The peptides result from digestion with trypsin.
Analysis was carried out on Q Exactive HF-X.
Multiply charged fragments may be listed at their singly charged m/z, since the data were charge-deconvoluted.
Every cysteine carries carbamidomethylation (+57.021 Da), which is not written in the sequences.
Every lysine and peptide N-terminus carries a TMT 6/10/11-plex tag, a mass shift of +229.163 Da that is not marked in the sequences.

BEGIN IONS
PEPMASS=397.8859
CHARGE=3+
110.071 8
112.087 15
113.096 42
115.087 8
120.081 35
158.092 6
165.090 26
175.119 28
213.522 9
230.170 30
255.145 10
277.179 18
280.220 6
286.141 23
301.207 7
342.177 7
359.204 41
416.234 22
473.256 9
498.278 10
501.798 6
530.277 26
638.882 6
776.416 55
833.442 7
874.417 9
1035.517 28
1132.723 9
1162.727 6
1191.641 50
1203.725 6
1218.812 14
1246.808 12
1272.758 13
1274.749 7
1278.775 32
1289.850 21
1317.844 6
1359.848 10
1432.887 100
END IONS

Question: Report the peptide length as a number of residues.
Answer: Residue count: 9.

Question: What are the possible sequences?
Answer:
1. ADGGFRPSR (confidence 99%)

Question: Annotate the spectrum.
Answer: 112.087 Imm-R-NH3 | 120.081 Imm-F | 158.092 y1-NH3 | 175.119 y1 | 230.170 cleaved tag | 301.207 b1 | 342.177 y3-NH3 | 359.204 y3 | 416.234 b2 | 473.256 b3 | 498.278 y4-NH3 | 530.277 b4 | 776.416 y7 | 833.442 b6 | 874.417 y8-NH3 | 1191.641 prec

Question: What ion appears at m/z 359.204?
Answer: That's y3 at m/z 359.204, in other words the last 3 residues (PSR), charge 1+.

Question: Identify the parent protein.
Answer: NAD kinase 2, mitochondrial (NADK2, Q4G0N4), residues 62 to 70.